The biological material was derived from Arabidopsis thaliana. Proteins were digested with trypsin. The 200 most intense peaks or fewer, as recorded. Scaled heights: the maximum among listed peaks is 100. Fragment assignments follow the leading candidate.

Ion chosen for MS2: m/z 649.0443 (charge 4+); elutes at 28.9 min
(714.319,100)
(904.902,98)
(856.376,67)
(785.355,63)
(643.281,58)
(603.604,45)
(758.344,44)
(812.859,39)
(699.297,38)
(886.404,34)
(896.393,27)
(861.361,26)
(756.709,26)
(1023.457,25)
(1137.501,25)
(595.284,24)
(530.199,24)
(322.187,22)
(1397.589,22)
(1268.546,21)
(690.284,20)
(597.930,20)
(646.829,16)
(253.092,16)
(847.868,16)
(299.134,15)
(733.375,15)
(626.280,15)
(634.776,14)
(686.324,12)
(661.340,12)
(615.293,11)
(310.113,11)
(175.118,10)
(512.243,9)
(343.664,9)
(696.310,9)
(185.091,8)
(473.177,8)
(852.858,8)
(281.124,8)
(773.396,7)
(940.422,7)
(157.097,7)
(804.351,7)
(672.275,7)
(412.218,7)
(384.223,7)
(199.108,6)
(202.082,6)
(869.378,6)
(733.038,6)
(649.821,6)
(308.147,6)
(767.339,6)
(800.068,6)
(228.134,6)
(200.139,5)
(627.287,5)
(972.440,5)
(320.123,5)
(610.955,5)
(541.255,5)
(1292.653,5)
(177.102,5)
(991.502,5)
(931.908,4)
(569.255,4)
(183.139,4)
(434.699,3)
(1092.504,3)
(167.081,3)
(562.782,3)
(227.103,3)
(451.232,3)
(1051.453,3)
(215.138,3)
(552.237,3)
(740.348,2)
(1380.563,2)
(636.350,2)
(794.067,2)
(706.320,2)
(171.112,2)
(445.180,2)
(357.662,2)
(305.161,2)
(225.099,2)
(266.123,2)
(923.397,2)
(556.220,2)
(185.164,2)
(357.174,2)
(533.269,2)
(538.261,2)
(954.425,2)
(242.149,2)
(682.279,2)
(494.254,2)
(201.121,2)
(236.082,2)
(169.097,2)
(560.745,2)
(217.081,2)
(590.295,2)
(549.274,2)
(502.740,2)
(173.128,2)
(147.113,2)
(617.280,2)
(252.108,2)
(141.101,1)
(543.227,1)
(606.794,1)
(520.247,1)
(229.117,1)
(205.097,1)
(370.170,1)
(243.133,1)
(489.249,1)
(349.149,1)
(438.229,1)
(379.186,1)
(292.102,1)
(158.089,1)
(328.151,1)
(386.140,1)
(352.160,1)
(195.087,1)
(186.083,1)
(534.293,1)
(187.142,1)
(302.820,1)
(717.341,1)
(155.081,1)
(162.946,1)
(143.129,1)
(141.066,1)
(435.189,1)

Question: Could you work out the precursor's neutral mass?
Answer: From (m/z − 1.00728) × 4 we get 2592.148 Da.

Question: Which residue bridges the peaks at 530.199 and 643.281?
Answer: The interval measures 113.082 and matches leucine or isoleucine (L/I), residue mass 113.084.

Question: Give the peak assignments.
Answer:
  175.118 y1
  322.187 y2
  451.232 y3
  538.261 y4
  595.284 y5
  758.344 y6
  886.404 y7
  1023.457 y8
  1137.501 y9
  569.255 y9++
  1268.546 y10
  634.776 y10++
  1397.589 y11
  699.297 y11++
  812.859 y13++
  856.376 y14++
  904.902 y15++
  603.604 y15+++
  940.422 y16++
  253.092 b2
  310.113 b3
  473.177 b4
  530.199 b5
  643.281 b6
  714.319 b7
  357.662 b7++
  785.355 b8
  305.161 y2-NH3
  520.247 y4-H2O
  869.378 y7-NH3
  434.699 y7-H2O++
  435.189 y7-NH3++
  560.745 y9-NH3++
  1380.563 y11-NH3
  804.351 y13-NH3++
  847.868 y14-NH3++
  896.393 y15-NH3++
  931.908 y16-NH3++
  292.102 b3-H2O
  696.310 b7-H2O
  767.339 b8-H2O
  225.099 a2
  445.180 a4
  686.324 a7
  141.101 internal-AP-CO
  157.097 internal-PS-CO
  167.081 internal-PS-H2O
  169.097 internal-AP
  171.112 internal-GL
  185.091 internal-PS
  195.087 internal-HG
  200.139 internal-NI-CO
  202.082 internal-SN
  215.138 internal-IE-CO
  217.081 internal-SE
  228.134 internal-NI
  242.149 internal-GLA
  243.133 internal-IE
  252.108 internal-NH
  266.123 internal-HQ
  281.124 internal-PSN-H2O
  299.134 internal-PSN
  349.149 internal-QYG
  357.174 internal-NIE
  370.170 internal-APSN
  412.218 internal-PSNI
  543.227 internal-NHQY

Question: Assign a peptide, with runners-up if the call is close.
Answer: DHGYGLAAPSNIEMNHQYGSEFR
Chance of being right: 99%

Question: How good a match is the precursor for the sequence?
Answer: The m/z calculates to 649.0436, so the error is +1.1 ppm.